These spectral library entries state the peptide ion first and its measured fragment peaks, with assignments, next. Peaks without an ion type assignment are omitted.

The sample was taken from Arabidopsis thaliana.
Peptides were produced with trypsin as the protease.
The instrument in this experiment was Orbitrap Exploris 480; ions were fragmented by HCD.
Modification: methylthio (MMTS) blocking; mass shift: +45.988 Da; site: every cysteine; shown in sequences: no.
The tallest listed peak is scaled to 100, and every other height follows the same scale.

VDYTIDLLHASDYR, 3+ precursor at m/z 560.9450
136.0760	74	imm(Y)
175.1193	12	y1
187.1083	26	a2
187.1441	10	int(TI-CO)
201.1237	5	int(ID-CO)
215.1034	30	b2
215.1388	6	int(TI)
229.1184	9	int(ID)
237.1242	15	int(YT-CO)
247.1086	6	int(YT-H2O)
251.1030	18	int(DY-CO)
265.1191	12	int(YT)
279.0978	7	int(DY)
330.1674	20	int(TID)
338.1831	100	y2
342.2036	8	int(IDL)
362.1352	10	int(DYT-H2O)
374.6746	20	y6 2+
380.1458	9	int(DYT)
411.1622	11	int(HASD)
431.2155	5	y7 2+
443.2500	7	int(TIDL)
487.7581	5	y8 2+
493.2323	6	int(DYTI)
540.2456	14	y4
545.2692	8	y9 2+
601.8124	11	y10 2+
611.2795	27	y5
652.3340	10	y11 2+
733.8676	7	y12 2+
748.3394	66	y6
861.4243	27	y7
974.5043	17	y8
1089.5376	28	y9
1202.6172	8	y10
Reliability: 0.99

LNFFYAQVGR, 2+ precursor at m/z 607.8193
120.0810	40	imm(F)
136.0758	16	imm(Y)
175.1198	11	y1
200.1396	9	a2
211.1082	12	b2-NH3
228.1349	68	b2
232.1408	8	y2
331.2100	11	y3
375.2045	15	b3
459.2682	16	y4
513.2776	7	y5-NH3
530.3063	41	y5
693.3690	100	y6
840.4385	64	y7
987.5085	49	y8
1101.5499	19	y9
Reliability: 0.99

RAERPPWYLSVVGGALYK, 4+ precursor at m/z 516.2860
129.1026	15	y1-H2O
130.0865	6	y1-NH3
136.0759	17	imm(Y)
147.1132	15	y1
157.1340	27	int(AL-CO)
159.0921	7	imm(W)
185.1291	10	int(AL)
186.0874	8	int(GGA)
299.1722	12	int(GGAL)
310.1768	23	y2
423.2606	8	y3
447.2423	6	b7 2+
528.7736	23	b8 2+
551.3188	10	y5
585.3156	24	b9 2+
608.3413	78	y6
619.8264	50	b10-H2O 2+
628.8320	100	b10 2+
669.3612	7	b11-H2O 2+
678.3661	58	b11 2+
707.4102	27	y7
Reliability: 0.98

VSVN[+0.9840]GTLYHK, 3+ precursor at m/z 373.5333
129.1026	17	y1-H2O
130.0866	11	y1-NH3
136.0759	3	imm(Y)
141.0663	3	int(GT-H2O)
147.1132	18	y1
159.0773	5	int(GT)
159.1132	100	a2
169.0972	3	b2-H2O
187.1082	18	b2
266.1624	7	y2-H2O
274.1036	3	int(N[+0.9840]GT)
284.1726	17	y2
301.1301	8	int(YH)
408.2065	5	y7-H2O 2+
417.2119	6	y7 2+
447.2361	12	y3
466.7455	3	y8 2+
560.3250	5	y4
661.3680	4	y5
718.3906	9	y6
815.4057	9	y7-H2O
833.4171	49	y7
Reliability: 0.99